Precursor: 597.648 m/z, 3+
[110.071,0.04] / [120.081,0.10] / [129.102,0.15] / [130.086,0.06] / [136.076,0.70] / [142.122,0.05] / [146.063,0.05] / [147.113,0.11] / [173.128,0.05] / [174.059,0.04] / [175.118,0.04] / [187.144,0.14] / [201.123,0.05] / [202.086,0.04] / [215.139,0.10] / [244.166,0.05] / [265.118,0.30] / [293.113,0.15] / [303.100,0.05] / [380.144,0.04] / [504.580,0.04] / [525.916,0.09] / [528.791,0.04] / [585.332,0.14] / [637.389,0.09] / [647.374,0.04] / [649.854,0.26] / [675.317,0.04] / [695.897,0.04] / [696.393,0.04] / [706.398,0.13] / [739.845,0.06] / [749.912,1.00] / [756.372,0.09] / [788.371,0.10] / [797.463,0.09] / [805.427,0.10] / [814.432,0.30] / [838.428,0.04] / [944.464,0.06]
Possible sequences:
- YESLELCRPVLQQGR - 90%
Formula: C77H127N23O24S
Monoisotopic mass: 1789.9145 Da
Share of listed intensity explained: 67%
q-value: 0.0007
Precursor neutral mass: 1789.922 Da
Peak annotations: imm(Y) 136.08; int(SL-28) 173.13; y_1 175.12; int(SL) 201.12; a_2 265.12; b_2 293.11; b_3 380.14; y_9^2 528.79; y_10^2 585.33; y_11^2 649.85; y_12^2 706.40; y_13^2 749.91; y_7 797.46; y_14-18^2 805.43; y_14^2 814.43

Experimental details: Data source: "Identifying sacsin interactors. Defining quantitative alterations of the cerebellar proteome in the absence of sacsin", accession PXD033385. Species listed for the study: Homo sapiens and Mus musculus. Sample details: strain: C57BL/6; material: cerebellum; genotype: Sacs knockout; extract: whole tissue lysate (8 M urea); method: Orbitrap Exploris 480. Enzyme used for proteolysis: trypsin. Which fragmentation method? HCD.